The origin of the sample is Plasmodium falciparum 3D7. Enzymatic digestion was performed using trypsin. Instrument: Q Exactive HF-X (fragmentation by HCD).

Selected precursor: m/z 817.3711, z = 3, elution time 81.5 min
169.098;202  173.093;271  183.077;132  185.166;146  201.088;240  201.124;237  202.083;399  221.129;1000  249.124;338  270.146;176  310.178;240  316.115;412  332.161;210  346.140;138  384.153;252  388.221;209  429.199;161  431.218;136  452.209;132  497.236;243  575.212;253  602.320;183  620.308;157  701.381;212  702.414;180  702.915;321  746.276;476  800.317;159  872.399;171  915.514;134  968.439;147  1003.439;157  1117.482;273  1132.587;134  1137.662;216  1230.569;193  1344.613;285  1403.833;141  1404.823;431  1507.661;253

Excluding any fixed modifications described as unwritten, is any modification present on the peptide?
No, nothing to report.

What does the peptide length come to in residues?
Number of residues: 20.

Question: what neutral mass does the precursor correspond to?
Multiplying (m/z − 1.00728) by 3 gives a neutral mass of 2449.091 Da.

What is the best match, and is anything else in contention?
EASNIAEDIYNLNMHDYFYK
Estimated confidence: near certain

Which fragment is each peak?
310.178 is y2; 620.308 is y4; 872.399 is y6; 1003.439 is y7; 1117.482 is y8; 1230.569 is y9; 1344.613 is y10; 968.439 is y15²⁺; 201.088 is b2; 183.077 is b2-H2O; 384.153 is b4-H2O; 497.236 is b5-H2O; 173.093 is a2; 316.115 is internal AED; 429.199 is internal IAED